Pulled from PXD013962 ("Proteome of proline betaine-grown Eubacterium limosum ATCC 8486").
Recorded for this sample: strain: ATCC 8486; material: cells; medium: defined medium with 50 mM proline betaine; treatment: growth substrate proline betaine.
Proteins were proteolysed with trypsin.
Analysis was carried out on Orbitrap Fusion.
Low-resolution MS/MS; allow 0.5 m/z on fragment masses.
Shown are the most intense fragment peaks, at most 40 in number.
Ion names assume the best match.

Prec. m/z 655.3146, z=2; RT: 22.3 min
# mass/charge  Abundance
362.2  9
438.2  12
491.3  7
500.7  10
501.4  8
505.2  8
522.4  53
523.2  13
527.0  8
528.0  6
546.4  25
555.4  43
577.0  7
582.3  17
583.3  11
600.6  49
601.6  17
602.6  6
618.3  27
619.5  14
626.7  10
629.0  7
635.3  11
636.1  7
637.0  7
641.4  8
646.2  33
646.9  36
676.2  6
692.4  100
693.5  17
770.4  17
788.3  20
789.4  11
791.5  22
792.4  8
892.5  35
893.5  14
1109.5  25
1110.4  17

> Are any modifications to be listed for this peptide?
Yes, it is modified: carbamidomethylation on C4 and carbamidomethylation on C9.

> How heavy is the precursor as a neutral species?
The m/z less the proton mass (1.00728), all multiplied by 2, is 1308.615 Da.

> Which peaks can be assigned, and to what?
692.4: y6
522.4: y4
555.4: y10(2+)
892.5: y8
646.2: prec-18(2+)
618.3: b6
546.4: y10-18(2+)
1109.5: y10
791.5: y7
788.3: b8
770.4: b8-18
693.5: y6 isotope
1110.4: y10 isotope
619.5: b6 isotope
893.5: y8 isotope
523.2: y4 isotope
635.3: y5
789.4: b8 isotope
362.2: y3
505.2: y4-17
792.4: y7 isotope
527.0: y9(2+)
501.4: b5-18
491.3: a5

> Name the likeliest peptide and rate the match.
SLGC[Carbamidomethyl]TVGIC[Carbamidomethyl]TNK
Match probability: 0.99

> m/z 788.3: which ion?
The annotation at m/z 788.3 is b8, which stands for the first 8 residues (SLGCTVGI), charge 1+.

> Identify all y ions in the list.
y3, y4, y5, y6, y7, y8, y9 and y10.

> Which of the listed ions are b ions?
b6 and b8.

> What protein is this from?
HAD hydrolase-like protein (PTZ04_14340, A0ABT5UR48), residues 100 to 111 (shared; other genes: 1).